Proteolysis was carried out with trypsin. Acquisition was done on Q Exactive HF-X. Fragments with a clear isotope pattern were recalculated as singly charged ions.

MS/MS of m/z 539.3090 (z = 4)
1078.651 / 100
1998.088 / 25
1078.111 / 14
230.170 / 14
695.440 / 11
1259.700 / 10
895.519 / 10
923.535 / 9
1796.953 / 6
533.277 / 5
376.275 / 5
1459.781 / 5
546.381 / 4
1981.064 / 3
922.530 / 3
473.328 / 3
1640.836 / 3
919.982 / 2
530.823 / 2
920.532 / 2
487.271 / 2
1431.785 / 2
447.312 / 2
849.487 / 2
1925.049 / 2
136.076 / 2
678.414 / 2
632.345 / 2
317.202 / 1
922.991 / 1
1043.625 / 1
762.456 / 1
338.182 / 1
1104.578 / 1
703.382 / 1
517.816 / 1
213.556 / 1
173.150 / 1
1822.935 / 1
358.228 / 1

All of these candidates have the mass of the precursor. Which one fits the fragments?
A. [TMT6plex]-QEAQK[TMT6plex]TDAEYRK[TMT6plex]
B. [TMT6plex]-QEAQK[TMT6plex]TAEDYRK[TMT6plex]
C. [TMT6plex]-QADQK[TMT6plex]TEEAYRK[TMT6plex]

[TMT6plex]-QEAQK[TMT6plex]TDAEYRK[TMT6plex], choice A.

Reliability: 99%
Marked peaks:
- immonium Y, 136.076
- whole tag, 230.170
- b1, 358.228
- y1, 376.275
- b2, 487.271
- y3-NH3, 678.414
- y3, 695.440
- y5, 895.519
- b5, 1043.625
- b7, 1259.700
- a9, 1431.785
- b9, 1459.781